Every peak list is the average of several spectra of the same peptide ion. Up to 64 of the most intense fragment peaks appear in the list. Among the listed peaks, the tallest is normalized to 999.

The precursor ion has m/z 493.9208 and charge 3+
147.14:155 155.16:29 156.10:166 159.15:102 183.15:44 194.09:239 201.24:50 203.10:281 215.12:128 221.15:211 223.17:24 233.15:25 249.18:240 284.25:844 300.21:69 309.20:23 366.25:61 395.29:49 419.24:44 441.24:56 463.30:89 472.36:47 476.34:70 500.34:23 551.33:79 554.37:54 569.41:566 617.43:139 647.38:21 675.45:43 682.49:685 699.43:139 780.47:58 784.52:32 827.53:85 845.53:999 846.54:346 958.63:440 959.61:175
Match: GYSDVLYLDAVHK (confidence 0.99)
Mods: none
Bond coverage: 7 of 12
Order not fixed by the main ion series: G1-Y2, S3-V5, D9-V11
Ions assigned:
m/z 845.53: y7
m/z 284.25: y2
m/z 682.49: y6
m/z 569.41: y5
m/z 958.63: y8
m/z 846.54: y7 isotope
m/z 203.10: b2-H2O
m/z 221.15: b2
m/z 959.61: y8 isotope
m/z 147.14: y1
m/z 617.43: b6-H2O
m/z 827.53: y7-H2O
m/z 551.33: y5-H2O
m/z 366.25: y3-NH3
m/z 780.47: b7-H2O
m/z 395.29: a4
m/z 309.20: b6-H2O^2

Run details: Source organism: Zea mays. Fragmentation type: HCD. Low-resolution MS/MS; allow 0.5 m/z on fragment masses.